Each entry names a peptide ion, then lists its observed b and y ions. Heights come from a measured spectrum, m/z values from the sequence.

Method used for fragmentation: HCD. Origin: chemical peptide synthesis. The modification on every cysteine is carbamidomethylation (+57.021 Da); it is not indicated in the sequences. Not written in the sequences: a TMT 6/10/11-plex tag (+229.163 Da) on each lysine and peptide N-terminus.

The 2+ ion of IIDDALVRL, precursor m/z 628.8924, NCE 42
132.102 3 y1+
288.203 15 y2+
343.254 60 b1+
387.271 10 y3+
456.338 17 b2+
500.355 4 y4+
563.345 7 b8++
571.393 93 y5+
686.392 100 b4+
757.429 69 b5+
801.446 19 y7+
870.513 32 b6+
914.531 20 y8+
969.582 8 b7+

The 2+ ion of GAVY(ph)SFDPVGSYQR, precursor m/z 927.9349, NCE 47
175.119 57 y1+
287.192 71 b1+
303.178 11 y2+
358.229 100 b2+
457.297 46 b3+
466.241 7 y3+
553.273 4 y4+
610.294 8 y5+
700.327 12 b4+
709.363 2 y6+
787.359 8 b5+
806.416 67 y7+
934.427 2 b6+
1049.454 13 b7+

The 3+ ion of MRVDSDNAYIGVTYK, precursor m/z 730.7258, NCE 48
259.160 15 b2++
308.694 1 b3++
361.211 12 b1+
366.207 53 b4++
376.276 66 y1+
409.723 5 b5++
467.237 100 b6++
517.312 8 b2+
524.258 50 b7++
539.339 29 y2+
559.777 13 b8++
616.380 3 b3+
640.387 22 y3+
731.407 17 b4+
739.455 2 y4+
796.477 10 y5+
818.439 3 b5+
909.561 2 y6+
933.466 23 b6+
1047.509 13 b7+
1118.546 3 b8+
1281.609 1 b9+

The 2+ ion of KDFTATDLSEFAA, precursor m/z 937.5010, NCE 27
161.092 2 y2+
308.160 4 y3+
561.832 4 b6++
587.428 2 b1+
619.345 51 b7++
675.887 27 b8++
702.455 7 b2+
719.403 27 b9++
783.924 100 b10++
849.523 1 b3+
857.459 64 b11++
892.977 43 b12++
950.571 2 b4+
1021.608 2 b5+
1122.656 1 b6+
1237.683 3 b7+
1350.767 2 b8+
1437.799 1 b9+
1566.842 2 b10+

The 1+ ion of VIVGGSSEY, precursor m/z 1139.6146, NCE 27
329.239 56 b1+
398.156 1 y3+
442.323 96 b2+
541.391 100 b3+
598.413 34 b4+
599.231 4 y6+
655.434 26 b5+
698.299 7 y7+
742.466 34 b6+
829.498 21 b7+
958.541 51 b8+

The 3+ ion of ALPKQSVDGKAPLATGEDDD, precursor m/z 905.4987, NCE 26
301.207 5 b1+
414.291 8 b2+
434.805 2 b4++
498.834 3 b5++
542.350 6 b6++
591.884 14 b7++
649.398 100 b8++
651.210 2 y6+
677.908 1 b9++
722.247 1 y7+
856.537 4 b10++
892.056 9 b11++
932.384 5 y9+
997.124 4 b13++
1003.421 1 y10+
1032.643 2 b14++
1151.102 4 y18++
1207.644 1 y19++
1297.788 1 b8+
1417.701 17 y12+
1532.728 2 y13+

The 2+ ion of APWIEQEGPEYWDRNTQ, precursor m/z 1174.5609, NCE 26
301.207 100 b1+
398.260 3 b2+
518.268 59 y4+
584.339 11 b3+
633.295 6 y5+
697.423 25 b4+
819.374 10 y6+
826.466 27 b5+
954.525 10 b6+
982.438 17 y7+
993.981 10 b14++
1024.461 87 y16++
1051.002 11 b15++
1083.567 37 b7+
1101.526 23 b16++
1140.589 10 b8+
1208.533 10 y9+
1265.555 35 y10+
1366.684 9 b10+
1394.597 8 y11+
1522.656 10 y12+
1529.747 5 b11+
1651.698 6 y13+
1715.827 2 b12+
1764.782 4 y14+
1830.854 7 b13+

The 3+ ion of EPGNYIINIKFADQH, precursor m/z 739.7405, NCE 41
156.077 83 y1+
284.135 4 y2+
359.213 81 b1+
399.162 7 y3+
456.266 3 b2+
470.199 5 y4+
513.287 14 b3+
617.268 5 y5+
627.330 100 b4+
790.393 74 b5+
800.977 8 b10++
874.511 2 b11++
903.477 25 b6+
967.543 5 b13++
974.526 6 y6+
1016.561 5 b7+
1087.610 2 y7+
1130.604 7 b8+
1201.653 4 y8+
1243.688 4 b9+
1314.737 3 y9+

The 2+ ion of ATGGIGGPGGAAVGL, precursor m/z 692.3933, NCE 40
132.102 4 y1+
189.123 8 y2+
288.192 2 y3+
301.207 8 b1+
402.255 5 b2+
459.276 5 b3+
516.298 25 b4+
629.382 33 b5+
686.403 32 b6+
743.425 100 b7+
897.499 4 b9+
954.521 10 b10+
1025.558 8 b11+
1096.595 3 b12+